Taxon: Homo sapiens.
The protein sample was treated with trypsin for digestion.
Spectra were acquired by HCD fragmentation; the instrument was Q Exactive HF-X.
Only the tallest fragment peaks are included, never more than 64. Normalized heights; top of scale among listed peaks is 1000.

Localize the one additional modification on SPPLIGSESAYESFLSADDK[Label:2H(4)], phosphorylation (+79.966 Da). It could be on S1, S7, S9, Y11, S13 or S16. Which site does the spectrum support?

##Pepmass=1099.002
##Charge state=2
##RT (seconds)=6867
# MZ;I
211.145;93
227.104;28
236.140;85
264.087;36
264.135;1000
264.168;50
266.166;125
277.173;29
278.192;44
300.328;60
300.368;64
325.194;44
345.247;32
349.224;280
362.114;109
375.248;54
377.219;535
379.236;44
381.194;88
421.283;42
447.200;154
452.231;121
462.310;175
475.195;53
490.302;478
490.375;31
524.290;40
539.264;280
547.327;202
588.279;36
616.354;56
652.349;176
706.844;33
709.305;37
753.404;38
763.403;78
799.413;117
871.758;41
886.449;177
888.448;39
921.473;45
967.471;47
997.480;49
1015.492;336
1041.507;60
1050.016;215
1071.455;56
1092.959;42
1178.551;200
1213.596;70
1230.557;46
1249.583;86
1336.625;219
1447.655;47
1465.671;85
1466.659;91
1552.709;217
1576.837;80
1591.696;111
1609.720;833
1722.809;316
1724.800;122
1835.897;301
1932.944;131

Putting the modification on S1 matches y15 at 1609.720, y16 at 1722.809 and y17 at 1835.897; putting it on S7 does not. The assignment to S1 agrees with y15 at 1609.720, y16 at 1722.809 and y17 at 1835.897, while the assignment to S9 does not. Judged by y15 at 1609.720, y16 at 1722.809 and y17 at 1835.897, the fit is to S1 and not to Y11. Site assignment: S1 (S[Phospho]PPLIGSESAYESFLSADDK[Label:2H(4)]).

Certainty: 0.99
Peak annotations: 211.145 is PL internal, 264.135 is b3-H3PO4, 266.166 is y2, 362.114 is b3, 377.219 is b4-H3PO4, 381.194 is y3, 421.283 is PPLI internal, 447.200 is a4, 452.231 is y4, 475.195 is b4, 490.302 is b5-H3PO4, 539.264 is y5, 547.327 is b6-H3PO4, 588.279 is b5, 652.349 is y6, 763.403 is b8-H3PO4, 799.413 is y7, 886.449 is y8, 921.473 is b10-H3PO4, 997.480 is y9-H2O, 1015.492 is y9, 1050.016 is parent-H3PO4++, 1178.551 is y10, 1249.583 is y11, 1336.625 is y12, 1465.671 is y13, 1552.709 is y14, 1591.696 is y15-H2O, 1609.720 is y15, 1722.809 is y16, 1835.897 is y17, 1932.944 is y18